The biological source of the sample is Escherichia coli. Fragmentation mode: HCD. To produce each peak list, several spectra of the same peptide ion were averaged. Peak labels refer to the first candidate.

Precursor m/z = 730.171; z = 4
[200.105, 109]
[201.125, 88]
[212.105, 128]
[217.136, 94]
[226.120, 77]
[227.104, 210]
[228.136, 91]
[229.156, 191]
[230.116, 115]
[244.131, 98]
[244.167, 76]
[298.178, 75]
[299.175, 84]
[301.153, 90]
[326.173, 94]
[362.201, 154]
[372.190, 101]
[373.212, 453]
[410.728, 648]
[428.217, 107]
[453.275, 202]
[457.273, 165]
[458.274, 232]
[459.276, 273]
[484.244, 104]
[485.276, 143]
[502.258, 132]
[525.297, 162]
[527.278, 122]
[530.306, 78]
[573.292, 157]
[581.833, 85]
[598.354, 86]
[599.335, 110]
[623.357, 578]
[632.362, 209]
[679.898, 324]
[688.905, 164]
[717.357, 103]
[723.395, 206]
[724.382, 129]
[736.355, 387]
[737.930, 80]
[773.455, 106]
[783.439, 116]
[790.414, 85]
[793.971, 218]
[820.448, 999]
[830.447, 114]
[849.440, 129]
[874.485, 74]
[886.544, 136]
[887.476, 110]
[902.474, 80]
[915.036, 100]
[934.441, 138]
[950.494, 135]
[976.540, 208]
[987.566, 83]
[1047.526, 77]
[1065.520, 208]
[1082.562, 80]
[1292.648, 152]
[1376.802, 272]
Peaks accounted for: 201.125 internal SL | 362.201 y_7 2+ | 410.728 y_8 2+ | 453.275 internal PLIE | 525.297 b_9 2+ | 527.278 y_5 | 581.833 b_10 2+ | 623.357 b_11-H2O 2+ | 632.362 b_11 2+ | 679.898 b_12-H2O 2+ | 688.905 b_12 2+ | 723.395 y_7 | 793.971 b_14 2+ | 820.448 y_8 | 915.036 b_16 2+ | 976.540 y_10 | 1376.802 b_12
Best match: RIVSLHDLDITIPLIELGVPPVASHGR
Posterior probability: 90%
Other possibilities: n/a
Calculated mass: 2916.6549 Da
Intensity explained: 43%
Cleavages seen: 10 of 26